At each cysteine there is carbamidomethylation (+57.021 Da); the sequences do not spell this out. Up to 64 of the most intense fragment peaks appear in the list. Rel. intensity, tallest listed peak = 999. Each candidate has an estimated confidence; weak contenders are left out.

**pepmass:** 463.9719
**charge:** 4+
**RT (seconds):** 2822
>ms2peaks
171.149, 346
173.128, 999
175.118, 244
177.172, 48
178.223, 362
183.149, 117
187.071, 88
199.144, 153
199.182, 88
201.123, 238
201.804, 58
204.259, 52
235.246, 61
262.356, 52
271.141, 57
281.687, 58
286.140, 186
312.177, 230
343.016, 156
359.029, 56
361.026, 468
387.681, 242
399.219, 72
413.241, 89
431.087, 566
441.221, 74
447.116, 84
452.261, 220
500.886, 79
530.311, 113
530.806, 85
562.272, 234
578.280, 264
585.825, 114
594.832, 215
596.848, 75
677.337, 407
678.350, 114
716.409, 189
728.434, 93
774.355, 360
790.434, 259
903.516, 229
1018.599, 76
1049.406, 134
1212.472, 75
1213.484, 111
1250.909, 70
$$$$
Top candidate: VVVTK[GG]YCDPDSYHR (prob. 0.99)
Molecular formula: C80H121N23O26S
Calculated monoisotopic mass: 1851.8574 Da
Explained intensity: 24%
Cleavages seen: 7 of 13
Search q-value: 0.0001
Protein: Splicing factor U2AF 65 kDa subunit (U2AF2, P26368)
Protein positions: 458-471
Assignments:
ion	m/z
y1	175.12
y2	312.18
y4	562.27
y6	774.36
y6^2+	387.68
y8	1049.41
y9	1212.47
b2	199.14
a2	171.15
y9 13C	1213.48

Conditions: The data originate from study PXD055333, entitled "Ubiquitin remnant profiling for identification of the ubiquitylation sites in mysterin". Sample species: Homo sapiens. Recorded for this sample: strain: HEK293T; material: cells; genotype: mysterin RING finger mutant (H4014N) overexpression; extract: K-ε-GG ubiquitin remnant peptide enrichment. Protease used: trypsin. These are HCD spectra acquired on Orbitrap Fusion Lumos.